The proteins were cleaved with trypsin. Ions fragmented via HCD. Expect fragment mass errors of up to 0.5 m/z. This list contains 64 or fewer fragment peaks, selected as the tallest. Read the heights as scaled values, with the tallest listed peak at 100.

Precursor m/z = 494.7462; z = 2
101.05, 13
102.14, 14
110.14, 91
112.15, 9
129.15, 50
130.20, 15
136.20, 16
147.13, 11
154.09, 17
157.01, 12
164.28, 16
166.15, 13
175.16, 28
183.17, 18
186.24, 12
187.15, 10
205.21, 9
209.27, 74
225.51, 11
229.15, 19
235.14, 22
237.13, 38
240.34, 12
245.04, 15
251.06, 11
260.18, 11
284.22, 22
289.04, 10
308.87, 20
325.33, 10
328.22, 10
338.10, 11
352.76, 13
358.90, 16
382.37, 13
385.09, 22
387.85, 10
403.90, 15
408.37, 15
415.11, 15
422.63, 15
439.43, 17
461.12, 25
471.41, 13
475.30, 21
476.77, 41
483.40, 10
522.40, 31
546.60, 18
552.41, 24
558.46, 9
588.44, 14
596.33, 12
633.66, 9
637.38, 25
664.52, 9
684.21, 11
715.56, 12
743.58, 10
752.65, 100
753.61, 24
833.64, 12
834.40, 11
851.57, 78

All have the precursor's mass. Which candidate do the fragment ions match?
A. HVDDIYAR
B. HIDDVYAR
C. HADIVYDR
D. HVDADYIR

Option: A; peptide: HVDDIYAR.

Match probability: 99%
Annotation:
136.20,immonium Y
175.16,y1+
209.27,a2+
229.15,y2-NH3+
237.13,b2+
522.40,y4+
637.38,y5+
743.58,b6+
752.65,y6+
753.61,y6+ iso1
851.57,y7+